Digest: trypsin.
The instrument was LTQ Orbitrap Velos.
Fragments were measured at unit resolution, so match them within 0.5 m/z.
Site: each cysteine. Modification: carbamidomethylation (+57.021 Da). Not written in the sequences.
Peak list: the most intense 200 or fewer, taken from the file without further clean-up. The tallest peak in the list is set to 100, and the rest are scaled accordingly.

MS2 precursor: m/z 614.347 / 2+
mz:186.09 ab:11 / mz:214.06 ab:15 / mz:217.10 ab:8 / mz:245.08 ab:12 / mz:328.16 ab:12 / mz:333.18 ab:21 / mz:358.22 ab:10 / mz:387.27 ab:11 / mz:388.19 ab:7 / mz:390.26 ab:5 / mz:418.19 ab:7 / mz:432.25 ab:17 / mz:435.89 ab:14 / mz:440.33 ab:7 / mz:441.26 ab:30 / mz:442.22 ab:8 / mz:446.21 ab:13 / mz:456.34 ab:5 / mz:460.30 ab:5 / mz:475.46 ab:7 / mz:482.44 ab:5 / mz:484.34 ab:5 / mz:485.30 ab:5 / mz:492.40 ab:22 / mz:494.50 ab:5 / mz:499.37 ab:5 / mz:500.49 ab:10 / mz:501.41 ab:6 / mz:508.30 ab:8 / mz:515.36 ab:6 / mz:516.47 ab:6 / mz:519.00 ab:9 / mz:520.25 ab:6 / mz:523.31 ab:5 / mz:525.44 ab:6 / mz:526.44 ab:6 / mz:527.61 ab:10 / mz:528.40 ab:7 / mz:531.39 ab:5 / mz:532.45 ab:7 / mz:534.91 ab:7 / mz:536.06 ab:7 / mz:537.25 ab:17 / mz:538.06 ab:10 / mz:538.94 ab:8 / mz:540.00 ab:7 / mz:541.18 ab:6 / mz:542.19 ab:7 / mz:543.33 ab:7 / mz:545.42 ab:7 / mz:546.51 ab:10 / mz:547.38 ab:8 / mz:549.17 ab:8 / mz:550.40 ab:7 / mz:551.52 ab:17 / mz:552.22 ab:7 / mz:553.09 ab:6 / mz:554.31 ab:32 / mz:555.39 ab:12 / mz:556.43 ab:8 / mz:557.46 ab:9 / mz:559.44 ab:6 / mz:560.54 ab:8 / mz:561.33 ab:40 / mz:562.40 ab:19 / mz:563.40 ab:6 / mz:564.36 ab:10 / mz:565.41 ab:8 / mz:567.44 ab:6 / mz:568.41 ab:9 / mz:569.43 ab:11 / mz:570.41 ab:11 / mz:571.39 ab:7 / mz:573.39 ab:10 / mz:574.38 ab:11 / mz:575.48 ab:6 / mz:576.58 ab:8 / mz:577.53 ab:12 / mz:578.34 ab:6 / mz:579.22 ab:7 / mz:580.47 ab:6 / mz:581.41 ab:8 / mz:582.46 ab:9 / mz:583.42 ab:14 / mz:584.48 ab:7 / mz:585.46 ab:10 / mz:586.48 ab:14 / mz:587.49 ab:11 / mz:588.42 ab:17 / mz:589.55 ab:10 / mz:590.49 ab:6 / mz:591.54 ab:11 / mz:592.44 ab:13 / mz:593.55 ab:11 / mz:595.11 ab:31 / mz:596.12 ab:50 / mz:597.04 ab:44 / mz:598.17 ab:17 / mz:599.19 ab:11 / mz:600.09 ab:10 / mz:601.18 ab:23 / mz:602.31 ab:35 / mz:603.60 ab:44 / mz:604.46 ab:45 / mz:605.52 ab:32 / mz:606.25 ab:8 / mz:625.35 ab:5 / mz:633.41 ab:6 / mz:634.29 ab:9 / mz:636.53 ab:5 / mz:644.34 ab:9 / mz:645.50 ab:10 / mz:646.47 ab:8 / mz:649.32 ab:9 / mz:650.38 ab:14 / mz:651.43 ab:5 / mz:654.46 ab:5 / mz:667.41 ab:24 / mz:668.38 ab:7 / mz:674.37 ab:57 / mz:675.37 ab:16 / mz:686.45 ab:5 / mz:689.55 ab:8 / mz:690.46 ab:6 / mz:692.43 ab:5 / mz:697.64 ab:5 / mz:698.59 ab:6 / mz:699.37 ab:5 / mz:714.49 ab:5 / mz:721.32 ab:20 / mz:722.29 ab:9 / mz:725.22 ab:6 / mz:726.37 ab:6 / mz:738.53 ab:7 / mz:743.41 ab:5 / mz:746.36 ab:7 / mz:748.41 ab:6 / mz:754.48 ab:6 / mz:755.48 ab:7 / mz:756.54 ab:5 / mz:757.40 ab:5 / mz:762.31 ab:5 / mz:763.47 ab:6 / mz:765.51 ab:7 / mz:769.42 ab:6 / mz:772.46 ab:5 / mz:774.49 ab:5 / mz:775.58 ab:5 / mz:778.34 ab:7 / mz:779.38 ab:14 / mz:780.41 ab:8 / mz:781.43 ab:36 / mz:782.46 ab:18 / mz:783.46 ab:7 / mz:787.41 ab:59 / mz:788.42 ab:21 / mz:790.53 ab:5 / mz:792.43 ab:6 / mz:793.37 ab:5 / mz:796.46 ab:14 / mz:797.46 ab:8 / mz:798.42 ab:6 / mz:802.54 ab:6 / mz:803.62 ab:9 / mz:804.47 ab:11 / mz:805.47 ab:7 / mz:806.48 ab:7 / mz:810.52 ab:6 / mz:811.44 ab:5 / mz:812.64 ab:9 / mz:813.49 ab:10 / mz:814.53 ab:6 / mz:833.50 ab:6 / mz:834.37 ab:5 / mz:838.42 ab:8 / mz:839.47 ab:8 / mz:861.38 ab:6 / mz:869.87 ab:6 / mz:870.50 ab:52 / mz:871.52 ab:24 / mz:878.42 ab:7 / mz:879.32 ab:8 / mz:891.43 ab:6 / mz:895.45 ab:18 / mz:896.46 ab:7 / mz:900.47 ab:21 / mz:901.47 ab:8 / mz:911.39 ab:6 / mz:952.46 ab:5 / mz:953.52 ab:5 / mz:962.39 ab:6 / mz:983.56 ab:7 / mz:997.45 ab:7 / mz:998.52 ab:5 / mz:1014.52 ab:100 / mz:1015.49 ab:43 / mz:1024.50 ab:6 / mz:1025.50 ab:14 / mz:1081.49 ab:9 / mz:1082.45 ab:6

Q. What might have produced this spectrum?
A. NVNLLLEVGEK, probability 99%

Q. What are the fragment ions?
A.
a_2+ 186.09
b_2+ 214.06
b_3+ 328.16
y_3+ 333.18
y_4+ 432.25
b_4+ 441.26
b_4+ M+1 442.22
b_5-NH3+ 537.25
b_5+ 554.31
b_5+ M+1 555.39
y_10++ 557.46
y_5+ 561.33
y_5+ M+1 562.40
b_6-NH3+ 650.38
b_6-NH3+ M+1 651.43
b_6+ 667.41
b_6+ M+1 668.38
y_6+ 674.37
y_6+ M+1 675.37
y_7-H2O+ 769.42
b_7-NH3+ 779.38
b_7-NH3+ M+1 780.41
y_7+ 787.41
y_7+ M+1 788.42
b_7+ 796.46
b_7+ M+1 797.46
b_8+ 895.45
b_8+ M+1 896.46
y_8+ 900.47
y_8+ M+1 901.47
b_9+ 952.46
y_9+ 1014.52
y_9+ M+1 1015.49
b_10+ 1081.49
b_10+ M+1 1082.45

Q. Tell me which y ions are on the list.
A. y3, y4, y5, y6, y7, y8, y9 and y10.

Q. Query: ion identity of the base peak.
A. The ion at m/z 1014.52 is y_9+, corresponding to the last 9 residues (NLLLEVGEK), charge 1+.

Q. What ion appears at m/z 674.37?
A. The ion y_6+ accounts for m/z 674.37: the last 6 residues (LEVGEK), charge 1+.

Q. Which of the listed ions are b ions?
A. b2, b3, b4, b5, b6, b7, b8, b9 and b10.